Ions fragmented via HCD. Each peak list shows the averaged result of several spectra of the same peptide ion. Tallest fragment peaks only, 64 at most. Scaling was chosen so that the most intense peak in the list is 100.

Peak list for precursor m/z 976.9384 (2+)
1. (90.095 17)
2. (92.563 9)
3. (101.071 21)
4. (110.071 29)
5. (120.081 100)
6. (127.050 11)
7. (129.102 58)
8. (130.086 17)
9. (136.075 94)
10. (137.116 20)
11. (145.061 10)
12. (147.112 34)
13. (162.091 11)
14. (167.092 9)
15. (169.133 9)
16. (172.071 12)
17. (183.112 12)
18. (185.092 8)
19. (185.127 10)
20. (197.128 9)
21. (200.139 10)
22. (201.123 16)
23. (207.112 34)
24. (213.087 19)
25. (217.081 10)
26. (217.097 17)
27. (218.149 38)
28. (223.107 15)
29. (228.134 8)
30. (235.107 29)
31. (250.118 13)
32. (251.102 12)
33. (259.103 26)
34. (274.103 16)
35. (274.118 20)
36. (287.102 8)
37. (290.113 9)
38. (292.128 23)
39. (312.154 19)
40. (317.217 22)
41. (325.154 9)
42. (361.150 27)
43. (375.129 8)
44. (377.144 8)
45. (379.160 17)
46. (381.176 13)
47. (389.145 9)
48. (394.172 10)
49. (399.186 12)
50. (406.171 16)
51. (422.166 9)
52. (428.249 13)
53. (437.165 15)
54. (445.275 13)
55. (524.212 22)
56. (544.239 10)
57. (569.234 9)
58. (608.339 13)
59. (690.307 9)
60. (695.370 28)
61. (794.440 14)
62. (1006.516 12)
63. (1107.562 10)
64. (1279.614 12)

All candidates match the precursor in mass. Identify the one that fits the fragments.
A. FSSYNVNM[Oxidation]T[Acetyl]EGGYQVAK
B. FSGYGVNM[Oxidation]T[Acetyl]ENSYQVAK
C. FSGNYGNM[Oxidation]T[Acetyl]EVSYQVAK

The peptide is FSGNYGNM[Oxidation]T[Acetyl]EVSYQVAK (C).

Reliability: very high, 99%
Interpreted peaks:
120.081	imm(F)
136.075	imm(Y)
129.102	y1-H2O
218.149	y2
147.112	y1
207.112	a2
235.107	b2
695.370	y6
361.150	SYQ-H2O internal
259.103	SGN internal
292.128	b3
317.217	y3
101.071	imm(Q)
274.118	b3-H2O
130.086	y1-NH3
379.160	SYQ internal
217.097	b2-H2O
201.123	y2-NH3
406.171	b4
223.107	SY-CO internal
794.440	y7
445.275	y4
608.339	y5
428.249	y4-NH3
172.071	GN internal
251.102	SY internal
127.050	SG-H2O internal
145.061	SG internal
200.139	y2-H2O
569.234	b5
389.145	b4-NH3
422.166	SGNY internal
228.134	QV internal